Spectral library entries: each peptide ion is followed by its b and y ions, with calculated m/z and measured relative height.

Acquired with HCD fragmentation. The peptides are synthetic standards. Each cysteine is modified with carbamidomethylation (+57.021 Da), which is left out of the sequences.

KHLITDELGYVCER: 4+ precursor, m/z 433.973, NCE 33
175.119(29) y1
232.600(5) y3++
266.161(4) b2
282.134(6) y4++
304.162(13) y2
354.706(6) b6++
363.666(1) y5++
379.245(6) b3
419.227(10) b7++
464.192(100) y3
475.769(1) b8++
492.329(4) b4
504.280(5) b9++
563.261(33) y4
593.377(2) b5
708.404(4) b6
726.324(6) y5
783.345(7) y6
837.446(8) b7
1007.552(12) b9

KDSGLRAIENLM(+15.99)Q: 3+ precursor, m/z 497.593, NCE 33
147.076(100) y1
244.129(5) b2
294.112(19) y2
329.188(1) b6++
364.706(1) b7++
421.248(7) b8++
485.769(12) b9++
542.791(82) b10++
599.333(40) b11++
672.851(5) b12++
728.405(1) b7
970.532(3) b9
1084.575(6) b10

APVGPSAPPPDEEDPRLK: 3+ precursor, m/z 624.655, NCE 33
169.097(14) b2
257.179(12) y4++
268.166(3) b3
325.187(7) b4
443.735(1) y7++
509.272(7) b6
513.351(100) y4
549.775(3) y9++
580.309(55) b7
598.301(13) y10++
628.378(2) y5
646.828(25) y11++
677.362(6) b8
682.346(1) y12++
757.420(3) y6
774.414(2) b9
802.899(3) y15++
886.463(6) y7
986.494(2) b11
1001.490(7) y8
1098.543(18) y9
1195.595(8) y10
1292.648(7) y11

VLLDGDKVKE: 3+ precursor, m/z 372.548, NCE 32
148.060(28) y1
213.160(19) b2
276.155(40) y2
338.187(18) y6++
375.224(16) y3
395.701(15) y7++
452.243(20) y8++
503.319(26) y4
618.346(7) y5
675.367(52) y6
741.414(4) b7
790.394(100) y7
903.478(20) y8

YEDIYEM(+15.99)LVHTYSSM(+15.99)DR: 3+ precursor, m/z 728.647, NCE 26
175.119(5) y1
293.113(50) b2
408.140(54) b3
506.711(6) y8++
521.224(11) b4
524.213(1) y4
556.245(1) y9++
611.245(5) y5
612.788(5) y10++
684.288(2) b5
686.305(12) y11++
750.827(26) y12++
774.309(5) y6
832.358(84) y13++
875.356(9) y7
888.900(25) y14++
946.414(100) y15++
1010.935(20) y16++
1012.415(15) y8
1111.484(4) y9

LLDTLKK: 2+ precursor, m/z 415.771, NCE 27
147.113(6) y1
227.175(17) b2
275.208(9) y2
342.202(3) b3
359.229(7) y6++
388.292(4) y3
443.250(4) b4
489.340(15) y4
604.366(100) y5
717.451(51) y6

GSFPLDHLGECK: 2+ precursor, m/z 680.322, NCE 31
145.061(2) b2
147.113(6) y1
292.129(2) b3
307.143(21) y2
372.179(2) y6++
389.182(3) b4
429.692(3) y7++
436.186(2) y3
486.234(4) y8++
493.208(18) y4
534.761(100) y9++
606.292(14) y5
608.295(21) y10++
651.811(2) y11++
743.350(21) y6
754.352(3) b7
858.377(22) y7
867.436(3) b8
924.457(1) b9
971.461(14) y8
1053.500(4) b10
1068.514(56) y9
1213.531(1) b11
1215.583(2) y10

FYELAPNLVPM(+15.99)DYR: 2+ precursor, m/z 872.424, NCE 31
175.119(2) y1
311.139(43) b2
338.182(44) y2
440.182(49) b3
453.209(2) y3
553.266(10) b4
560.776(7) y9++
596.295(8) y10++
624.303(4) b5
697.297(53) y5
796.366(12) y6
909.450(6) y7
1023.493(4) y8
1120.546(100) y9
1191.583(18) y10
1304.667(4) y11
1433.709(2) y12

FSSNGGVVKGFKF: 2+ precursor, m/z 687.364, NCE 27
166.086(91) y1
235.108(61) b2
294.181(67) y2
498.271(36) y4
526.798(38) y10++
570.314(81) y11++
604.825(78) b12++
613.830(100) y12++
626.366(62) y5
725.434(41) y6
881.524(21) y8
938.546(47) y9
1052.589(26) y10
1080.547(48) b11
1139.621(39) y11
1226.653(29) y12

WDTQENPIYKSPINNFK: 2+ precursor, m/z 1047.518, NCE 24
294.181(6) y2
522.267(12) y4
660.262(17) b5
717.891(6) y12++
732.404(20) y6
774.305(21) b6
819.436(31) y7
846.441(5) y14++
896.965(100) y15++
947.531(18) y8
974.465(20) b16++
984.442(10) b8
1110.594(19) y9
1147.505(6) b9
1275.600(7) b10
1320.731(33) y11
1362.632(11) b11
1434.774(5) y12

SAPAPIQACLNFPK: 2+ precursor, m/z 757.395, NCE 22
244.166(3) y2
256.129(4) b3
327.166(8) b4
594.316(32) y10++
629.834(1) y11++
678.361(100) y12++
713.879(2) y13++
778.392(2) y6
849.429(3) y7
977.487(4) y8
1187.624(22) y10
1258.661(2) y11
1270.625(1) b12
1355.714(2) y12

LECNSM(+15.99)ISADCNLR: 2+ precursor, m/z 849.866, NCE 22
175.119(12) y1
243.134(6) b2
403.165(19) b3
517.208(6) b4
562.277(19) y4
604.240(6) b5
677.304(25) y5
728.802(88) y12++
748.341(31) y6
751.275(19) b6
793.324(12) y13++
835.373(100) y7
864.359(44) b7
948.457(38) y8
951.391(12) b8
1095.492(12) y9
1137.455(6) b10
1182.524(19) y10
1296.567(12) y11